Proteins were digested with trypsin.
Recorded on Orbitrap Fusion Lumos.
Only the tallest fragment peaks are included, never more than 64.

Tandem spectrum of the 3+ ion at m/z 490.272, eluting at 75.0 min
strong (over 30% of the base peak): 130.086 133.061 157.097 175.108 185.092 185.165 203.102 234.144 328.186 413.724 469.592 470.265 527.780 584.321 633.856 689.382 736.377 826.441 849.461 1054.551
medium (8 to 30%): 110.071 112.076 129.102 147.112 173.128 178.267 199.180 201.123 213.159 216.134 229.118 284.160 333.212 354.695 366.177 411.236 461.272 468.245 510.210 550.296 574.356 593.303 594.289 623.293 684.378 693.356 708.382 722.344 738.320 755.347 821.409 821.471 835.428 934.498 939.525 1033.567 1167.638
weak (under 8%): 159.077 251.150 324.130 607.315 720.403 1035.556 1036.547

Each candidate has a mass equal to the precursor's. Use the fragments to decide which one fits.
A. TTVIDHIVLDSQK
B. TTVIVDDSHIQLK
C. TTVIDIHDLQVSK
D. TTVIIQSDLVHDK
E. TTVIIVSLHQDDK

Choice C, TTVIDIHDLQVSK. How many b and y ions does each candidate match? 11 for A, 8 for B, 17 for C, 8 for D and 8 for E.

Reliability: 0.99
Ion assignments: y10^2 = 584.32 | y7 = 826.44 | y11^2 = 633.86 | a2 = 175.11 | y9 = 1054.55 | y8^2 = 470.27 | y6 = 689.38 | y1-17 = 130.09 | y7^2 = 413.72 | y9^2 = 527.78 | b2 = 203.10 | y2 = 234.14 | VI-28 internal = 185.17 | VID internal = 328.19 | b2-18 = 185.09 | y12^2 = 684.38 | TV-28 internal = 173.13 | TV internal = 201.12 | y8 = 939.53 | y5 = 574.36 | y1 = 147.11 | b3-18 = 284.16 | y1-18 = 129.10 | y3 = 333.21 | VI internal = 213.16 | H immonium = 110.07 | y10 = 1167.64 | ID internal = 229.12 | y2-18 = 216.13 | DIH internal = 366.18 | y4 = 461.27 | IH internal = 251.15 | y9-18 = 1036.55